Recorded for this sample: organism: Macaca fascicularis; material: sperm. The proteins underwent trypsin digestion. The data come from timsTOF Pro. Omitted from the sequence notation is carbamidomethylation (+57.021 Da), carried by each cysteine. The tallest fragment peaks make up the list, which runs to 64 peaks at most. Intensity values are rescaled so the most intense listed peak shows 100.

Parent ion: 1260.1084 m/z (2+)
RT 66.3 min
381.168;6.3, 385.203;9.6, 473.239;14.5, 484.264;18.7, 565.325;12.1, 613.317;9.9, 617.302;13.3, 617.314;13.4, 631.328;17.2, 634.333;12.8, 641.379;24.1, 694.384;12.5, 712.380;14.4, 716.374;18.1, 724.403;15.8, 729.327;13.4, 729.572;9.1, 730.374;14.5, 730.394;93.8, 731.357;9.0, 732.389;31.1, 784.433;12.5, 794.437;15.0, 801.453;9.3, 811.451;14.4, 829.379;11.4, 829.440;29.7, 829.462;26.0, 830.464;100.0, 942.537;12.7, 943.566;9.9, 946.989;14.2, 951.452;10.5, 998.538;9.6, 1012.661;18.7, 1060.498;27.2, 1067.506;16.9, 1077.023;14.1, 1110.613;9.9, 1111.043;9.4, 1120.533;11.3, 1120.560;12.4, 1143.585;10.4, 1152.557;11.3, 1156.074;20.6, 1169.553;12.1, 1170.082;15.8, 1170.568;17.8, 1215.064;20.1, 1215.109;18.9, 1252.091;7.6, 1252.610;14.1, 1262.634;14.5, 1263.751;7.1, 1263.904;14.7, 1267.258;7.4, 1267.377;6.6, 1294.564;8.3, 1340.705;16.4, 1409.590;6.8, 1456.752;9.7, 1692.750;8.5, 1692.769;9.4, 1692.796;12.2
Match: IVSTTEVVPALDDLNSHVTCSVY (confidence 90%)
PTMs: only the fixed ones | Elemental formula: C109H175N27O39S | Precursor error: -9.5 ppm | Backbone bonds with an ion: 5 of 22 | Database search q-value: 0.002 | Neutral mass: 2518.202 Da | Specificity: one end was not made by the enzyme
Assignments:
730.394 → b(7)
829.462 → b(8)
631.328 → b(6)
712.380 → b(7)-H2O
811.451 → b(8)-H2O
613.317 → b(6)-H2O
1111.043 → b(21)-H2O^2+
1294.564 → y(11)
1409.590 → y(12)